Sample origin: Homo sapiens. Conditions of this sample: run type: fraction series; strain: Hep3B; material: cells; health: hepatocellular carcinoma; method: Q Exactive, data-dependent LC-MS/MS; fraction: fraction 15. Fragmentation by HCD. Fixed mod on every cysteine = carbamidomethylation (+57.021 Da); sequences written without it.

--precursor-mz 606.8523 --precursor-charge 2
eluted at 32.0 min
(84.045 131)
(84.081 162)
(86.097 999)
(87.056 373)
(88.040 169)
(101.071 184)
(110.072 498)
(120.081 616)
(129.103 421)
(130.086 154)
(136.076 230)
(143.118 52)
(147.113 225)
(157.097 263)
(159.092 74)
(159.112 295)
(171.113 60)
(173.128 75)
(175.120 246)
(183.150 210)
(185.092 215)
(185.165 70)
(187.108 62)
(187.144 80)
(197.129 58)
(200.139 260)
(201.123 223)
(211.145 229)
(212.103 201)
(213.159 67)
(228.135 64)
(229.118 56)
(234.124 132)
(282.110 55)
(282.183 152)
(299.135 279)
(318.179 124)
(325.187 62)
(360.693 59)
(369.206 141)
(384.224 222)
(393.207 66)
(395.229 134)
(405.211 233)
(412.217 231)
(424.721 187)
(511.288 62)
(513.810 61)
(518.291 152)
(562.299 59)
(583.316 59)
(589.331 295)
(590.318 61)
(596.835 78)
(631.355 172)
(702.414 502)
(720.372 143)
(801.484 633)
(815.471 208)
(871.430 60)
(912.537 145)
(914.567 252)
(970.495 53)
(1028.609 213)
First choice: SPNIVIALSGNK
Probability: 0.99
Mods: none; Molecular formula: C53H93N15O17; Precursor mass error: +2.2 ppm; Explained intensity: 50%; Source protein: Ras-related protein Rab-5A (RAB5A, P20339); Location: 123-134; Protein's organism: Homo sapiens; Precursor neutral mass: 1211.690 Da; Residues the ladder does not order: S1-P2, G10-N11
Identified fragments:
(84.045 131) "?"
(84.081 162) "immonium K-NH3"
(86.097 999) "immonium L/I"
(87.056 373) "immonium N"
(88.040 169) "?"
(101.071 184) "?"
(110.072 498) "?"
(120.081 616) "?"
(129.103 421) "y1-H2O+"
(130.086 154) "y1-NH3+"
(136.076 230) "?"
(143.118 52) "?"
(147.113 225) "y1+"
(157.097 263) "a2+"
(159.092 74) "?"
(159.112 295) "?"
(171.113 60) "?"
(173.128 75) "?"
(175.120 246) "?"
(183.150 210) "?"
(185.092 215) "b2+"
(185.165 70) "?"
(187.108 62) "?"
(187.144 80) "?"
(197.129 58) "?"
(200.139 260) "?"
(201.123 223) "?"
(211.145 229) "?"
(212.103 201) "?"
(213.159 67) "?"
(228.135 64) "?"
(229.118 56) "?"
(234.124 132) "?"
(282.110 55) "b3-NH3+"
(282.183 152) "?"
(299.135 279) "b3+"
(318.179 124) "y3+"
(325.187 62) "PNI internal"
(360.693 59) "?"
(369.206 141) "?"
(384.224 222) "a4+"
(393.207 66) "?"
(395.229 134) "?"
(405.211 233) "y4+"
(412.217 231) "b4+"
(424.721 187) "?"
(511.288 62) "b5+"
(513.810 61) "?"
(518.291 152) "y5+"
(562.299 59) "?"
(583.316 59) "?"
(589.331 295) "y6+"
(590.318 61) "?"
(596.835 78) "?"
(631.355 172) "?"
(702.414 502) "y7+"
(720.372 143) "?"
(801.484 633) "y8+"
(815.471 208) "?"
(871.430 60) "?"
(912.537 145) "?"
(914.567 252) "y9+"
(970.495 53) "?"
(1028.609 213) "y10+"